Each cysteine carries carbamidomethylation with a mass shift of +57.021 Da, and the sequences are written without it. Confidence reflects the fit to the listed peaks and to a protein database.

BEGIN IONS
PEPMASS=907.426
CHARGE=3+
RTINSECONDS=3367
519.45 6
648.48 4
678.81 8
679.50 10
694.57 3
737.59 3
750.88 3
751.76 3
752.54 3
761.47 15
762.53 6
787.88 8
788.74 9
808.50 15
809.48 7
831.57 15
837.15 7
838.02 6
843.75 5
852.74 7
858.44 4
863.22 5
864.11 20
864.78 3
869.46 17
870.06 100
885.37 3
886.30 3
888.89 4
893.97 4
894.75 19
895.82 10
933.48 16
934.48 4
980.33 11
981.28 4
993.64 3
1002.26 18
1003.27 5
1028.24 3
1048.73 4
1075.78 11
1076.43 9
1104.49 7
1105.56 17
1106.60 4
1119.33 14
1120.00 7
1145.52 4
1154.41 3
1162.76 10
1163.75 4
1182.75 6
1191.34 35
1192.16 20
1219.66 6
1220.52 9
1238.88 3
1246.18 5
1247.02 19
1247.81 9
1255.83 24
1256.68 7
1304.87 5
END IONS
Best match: LPQGSSFWLEFAHN[Deamidated]GN[Deamidated]GDIEAATTR - highly likely, 95%
Molecular formula: C120H174N32O41 | Intensity explained: 51%
Fragment annotation: 519.45 y_5, 648.48 y_6 +E, 761.47 y_7 +I, 933.48 y_9 +GD, 1105.56 y_11 +GN[Deamidated], 1220.52 y_12 +N[Deamidated], 679.50 y_13++ +H, 1076.43 y_19++, 1191.34 y_22++ +GSS, 1255.83 y_23++ +Q, 870.06 y_24+++ +P, 1145.52 b_10, 750.88 b_13++ +FAH, 808.50 b_14++ +N[Deamidated], 837.15 b_15++ +G, 894.75 b_16++ +N[Deamidated], 980.33 b_18++ +GD, 858.44 y_8-H2O, 762.53 y_7 13C, 934.48 y_9 13C, 1106.60 y_11 13C

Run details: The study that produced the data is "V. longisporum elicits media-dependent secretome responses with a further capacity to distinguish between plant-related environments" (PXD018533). The sample is from Verticillium longisporum. The sample: strain: Vl43; material: culture supernatant (exoproteome); medium: simulated xylem medium; time: 4 days in test medium after 4 days pre-culture. Proteins were proteolysed with trypsin. Instrument: LTQ Orbitrap Velos (fragmentation by CID). Fragment m/z values are accurate only to about 0.5.